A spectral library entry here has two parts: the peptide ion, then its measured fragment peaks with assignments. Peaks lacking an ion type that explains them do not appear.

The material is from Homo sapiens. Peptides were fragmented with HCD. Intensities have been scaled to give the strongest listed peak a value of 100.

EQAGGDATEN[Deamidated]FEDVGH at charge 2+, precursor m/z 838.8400
  110.0713 Th, 6 [imm H]
  129.0659 Th, 32 [AG internal]
  156.0772 Th, 35 [y1]
  213.0990 Th, 65 [y2]
  230.0772 Th, 10 [GGD internal]
  240.0979 Th, 100 [b2-H2O]
  241.0820 Th, 24 [b2-NH3]
  258.1092 Th, 62 [b2]
  301.1149 Th, 45 [AGGD internal]
  311.1362 Th, 63 [b3-H2O]
  312.1669 Th, 32 [y3]
  368.1573 Th, 10 [b4-H2O]
  425.1794 Th, 13 [b5-H2O]
  427.1947 Th, 39 [y4]
  538.2275 Th, 9 [y5-H2O]
  540.2065 Th, 32 [b6-H2O]
  556.2336 Th, 20 [y5]
  703.3088 Th, 27 [y6]
  818.3286 Th, 26 [y7]
  929.3641 Th, 11 [y8-H2O]
  947.3782 Th, 52 [y8]
  1048.4254 Th, 62 [y9]
  1119.4579 Th, 31 [y10]
  1291.5173 Th, 12 [y12]
  1348.5293 Th, 29 [y13]
  1349.5355 Th, 35 [y13 isotope]
  1419.5714 Th, 53 [y14]
Estimated confidence: 99%

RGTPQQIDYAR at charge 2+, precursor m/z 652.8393
  136.0757 Th, 22 [imm Y]
  157.1084 Th, 11 [y1-H2O]
  158.0923 Th, 11 [y1-NH3]
  175.1189 Th, 53 [y1]
  197.1029 Th, 9 [b2-NH3]
  214.1305 Th, 3 [b2]
  226.1186 Th, 5 [PQ internal]
  229.1292 Th, 16 [y2-NH3]
  235.1078 Th, 4 [YA internal]
  246.1561 Th, 7 [y2]
  256.1290 Th, 5 [GTP internal]
  279.0975 Th, 6 [DY internal]
  298.1508 Th, 4 [b3-NH3]
  315.1774 Th, 11 [b3]
  334.6769 Th, 5 [b6^2+]
  354.1772 Th, 3 [PQQ internal]
  392.1932 Th, 7 [y3-NH3]
  409.2189 Th, 100 [y3]
  495.7539 Th, 10 [y8^2+]
  507.2189 Th, 6 [y4-NH3]
  512.2923 Th, 4 [a5]
  524.2463 Th, 5 [y4]
  540.2884 Th, 15 [b5]
  637.3284 Th, 5 [y5]
  643.8323 Th, 11 [parent-H2O^2+]
  644.3258 Th, 83 [parent-NH3^2+]
  668.3467 Th, 21 [b6]
  753.4356 Th, 8 [a7]
  765.3902 Th, 7 [y6]
  781.4312 Th, 9 [b7]
  879.4321 Th, 17 [b8-NH3]
  893.4464 Th, 5 [y7]
  896.4583 Th, 96 [b8]
  990.5009 Th, 24 [y8]
  1059.5221 Th, 12 [b9]
  1091.5485 Th, 5 [y9]
  1102.5630 Th, 16 [a10]
  1130.5609 Th, 15 [b10]
  1148.5704 Th, 16 [y10]
Estimated confidence: 99%

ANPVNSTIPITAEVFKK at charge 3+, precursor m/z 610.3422
  120.0806 Th, 10 [imm F]
  129.1023 Th, 42 [y1-H2O]
  130.0861 Th, 7 [y1-NH3]
  147.1132 Th, 15 [y1]
  158.0923 Th, 8 [a2]
  169.0610 Th, 40 [b2-NH3]
  186.0876 Th, 48 [b2]
  275.2084 Th, 14 [y2]
  283.1400 Th, 9 [b3]
  285.1195 Th, 24 [NST-H2O internal]
  294.1808 Th, 10 [TIP-H2O internal]
  302.1339 Th, 8 [TAE internal]
  303.1302 Th, 9 [NST internal]
  311.1717 Th, 39 [NPV internal]
  312.1918 Th, 14 [TIP internal]
  354.2137 Th, 7 [a4]
  382.2094 Th, 9 [b4]
  398.2037 Th, 25 [PVNS internal]
  401.2031 Th, 11 [TAEV internal]
  416.2155 Th, 6 [NSTI internal]
  422.2767 Th, 16 [y3]
  499.2512 Th, 20 [PVNST internal]
  512.2725 Th, 22 [PITAE internal]
  516.8089 Th, 22 [y9^2+]
  521.3441 Th, 13 [y4]
  612.3361 Th, 23 [PVNSTI internal]
  650.3873 Th, 10 [y5]
  721.4247 Th, 33 [y6]
  804.4617 Th, 6 [y7-H2O]
  822.4720 Th, 71 [y7]
  935.5521 Th, 19 [y8]
  1032.6096 Th, 100 [y9]
  1145.6970 Th, 10 [y10]
  1447.8163 Th, 7 [y13]
Estimated confidence: 99%

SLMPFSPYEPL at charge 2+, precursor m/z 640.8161
  120.0812 Th, 1 [imm F]
  132.1021 Th, 6 [y1]
  136.0764 Th, 2 [imm Y]
  173.1290 Th, 20 [a2]
  201.1241 Th, 20 [b2]
  217.1341 Th, 5 [PF-CO internal]
  229.1554 Th, 100 [y2]
  233.1292 Th, 4 [PY-CO internal]
  245.1294 Th, 3 [PF internal]
  261.1239 Th, 7 [PY internal]
  314.1510 Th, 8 [b3-H2O]
  332.1615 Th, 16 [b3]
  340.1903 Th, 1 [y3-H2O]
  358.1962 Th, 2 [y3]
  390.1671 Th, 19 [PYE internal]
  477.2011 Th, 8 [SPYE internal]
  618.3160 Th, 17 [y5]
  645.3127 Th, 2 [b6-H2O]
  663.3218 Th, 5 [b6]
  705.3497 Th, 3 [y6]
  721.3229 Th, 15 [PFSPYE internal]
  949.4706 Th, 6 [y8]
  1034.4591 Th, 2 [b9-H2O]
Estimated confidence: 99%